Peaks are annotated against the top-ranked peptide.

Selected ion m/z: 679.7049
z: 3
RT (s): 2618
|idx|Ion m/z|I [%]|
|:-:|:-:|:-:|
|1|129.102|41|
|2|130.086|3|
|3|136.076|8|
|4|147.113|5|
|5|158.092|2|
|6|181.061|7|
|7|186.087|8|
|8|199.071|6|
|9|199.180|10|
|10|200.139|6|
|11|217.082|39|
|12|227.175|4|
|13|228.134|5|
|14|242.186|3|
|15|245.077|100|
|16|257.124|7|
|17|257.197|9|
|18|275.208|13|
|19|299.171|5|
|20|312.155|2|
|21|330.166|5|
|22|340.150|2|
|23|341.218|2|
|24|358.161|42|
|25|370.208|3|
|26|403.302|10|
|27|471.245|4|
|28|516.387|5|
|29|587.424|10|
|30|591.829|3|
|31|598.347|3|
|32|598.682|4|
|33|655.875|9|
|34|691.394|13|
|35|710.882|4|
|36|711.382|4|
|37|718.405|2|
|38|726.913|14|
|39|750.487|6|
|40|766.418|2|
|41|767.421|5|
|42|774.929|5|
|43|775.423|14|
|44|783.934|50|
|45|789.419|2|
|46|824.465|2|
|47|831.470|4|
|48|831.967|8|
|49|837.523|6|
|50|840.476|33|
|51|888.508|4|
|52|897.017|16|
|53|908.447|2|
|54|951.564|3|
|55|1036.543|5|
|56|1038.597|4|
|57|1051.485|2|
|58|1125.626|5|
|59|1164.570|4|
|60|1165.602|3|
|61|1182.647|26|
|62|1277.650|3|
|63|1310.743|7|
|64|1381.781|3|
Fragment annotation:
147.113 → y1 +K
275.208 → y2 +K
403.302 → y3 +K
516.387 → y4 +I
587.424 → y5 +A
750.487 → y6 +Y
837.523 → y7 +S
951.564 → y8 +N
1038.597 → y9 +S
1125.626 → y10 +S
1182.647 → y11 +G
591.829 → y11 2+
1310.743 → y12 +K
655.875 → y12 2+
1381.781 → y13 +A
691.394 → y13 2+
726.913 → y14 2+ +A
783.934 → y15 2+ +N
840.476 → y16 2+ +I
897.017 → y17 2+ +L
598.347 → y17 3+
245.077 → b2 +DE
358.161 → b3 +L
471.245 → b4 +I
129.102 → y1-H2O
130.086 → y1-NH3
257.197 → y2-H2O
718.405 → y14-NH3 2+
774.929 → y15-H2O 2+
775.423 → y15-NH3 2+
831.470 → y16-H2O 2+
831.967 → y16-NH3 2+
888.508 → y17-NH3 2+
340.150 → b3-H2O
217.082 → a2
330.166 → a3
158.092 → int NA-CO
186.087 → int NA
199.180 → int LI-CO
200.139 → int AK
227.175 → int LI
228.134 → int IN
242.186 → int IK
257.124 → int NAA
299.171 → int INA
341.218 → int LIN
370.208 → int INAA
136.076 → immonium Y
598.682 → y17 3+ isotope
Match: DELINAAKGSSNSYAIKKK
Match confidence: 0.99
Modified residues: none
Molecular formula: C88H149N25O30
Calculated mass: 2036.0902 Da
Intensity explained: 92%
Measured neutral mass: 2036.093 Da

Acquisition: The biological material was derived from Trichoplusia ni. Peptides were generated by digestion with Asp-N. Instrument used: Orbitrap Exploris 480. Fragmentation used: HCD.